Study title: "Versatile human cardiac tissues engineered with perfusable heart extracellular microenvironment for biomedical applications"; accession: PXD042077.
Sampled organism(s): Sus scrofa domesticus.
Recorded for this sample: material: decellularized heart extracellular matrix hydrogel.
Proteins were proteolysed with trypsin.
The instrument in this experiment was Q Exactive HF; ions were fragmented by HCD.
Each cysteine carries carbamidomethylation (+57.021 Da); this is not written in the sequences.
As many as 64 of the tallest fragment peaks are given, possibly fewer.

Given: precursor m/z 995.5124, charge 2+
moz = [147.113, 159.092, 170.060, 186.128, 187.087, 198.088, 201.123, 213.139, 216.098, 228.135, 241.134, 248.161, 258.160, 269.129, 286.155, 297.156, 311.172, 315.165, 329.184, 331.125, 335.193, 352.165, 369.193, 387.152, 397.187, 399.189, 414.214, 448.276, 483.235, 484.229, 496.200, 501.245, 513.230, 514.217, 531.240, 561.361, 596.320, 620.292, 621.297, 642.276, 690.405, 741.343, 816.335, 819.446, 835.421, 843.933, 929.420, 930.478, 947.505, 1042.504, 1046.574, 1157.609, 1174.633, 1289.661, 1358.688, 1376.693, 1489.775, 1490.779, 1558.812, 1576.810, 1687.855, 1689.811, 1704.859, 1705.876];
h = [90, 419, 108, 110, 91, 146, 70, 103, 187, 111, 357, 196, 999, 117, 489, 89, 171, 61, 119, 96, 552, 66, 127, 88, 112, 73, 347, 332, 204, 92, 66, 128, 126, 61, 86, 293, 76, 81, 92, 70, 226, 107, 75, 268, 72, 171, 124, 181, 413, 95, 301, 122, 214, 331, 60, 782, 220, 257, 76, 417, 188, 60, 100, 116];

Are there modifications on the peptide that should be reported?
No, nothing to report.

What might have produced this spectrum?
WVQSLSDQVQEELLSTK, 0.99

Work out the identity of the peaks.
mz,ion
147.113,y1
159.092,W immonium
198.088,int. QS-H2O
201.123,int. SL
216.098,int. QS
228.135,int. VQ
248.161,y2
258.160,a2
286.155,b2
297.156,int. VQS-H2O
311.172,int. QSL-H2O
315.165,int. VQS
329.184,int. QSL
331.125,int. SDQ
335.193,y3
387.152,int. QEE
397.187,b3-NH3
414.214,b3
448.276,y4
483.235,b4-H2O
501.245,b4
561.361,y5
596.320,b5-H2O
690.405,y6
819.446,y7
843.933,y15-H2O²⁺
930.478,y8-NH3
947.505,y8
1046.574,y9
1157.609,y10-NH3
1174.633,y10
1289.661,y11
1358.688,y12-H2O
1376.693,y12
1489.775,y13
1490.779,y13 iso1
1576.810,y14
1704.859,y15
1705.876,y15 iso1

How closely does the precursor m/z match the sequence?
The mass error is +2.4 ppm, as the calculated m/z is 995.5100.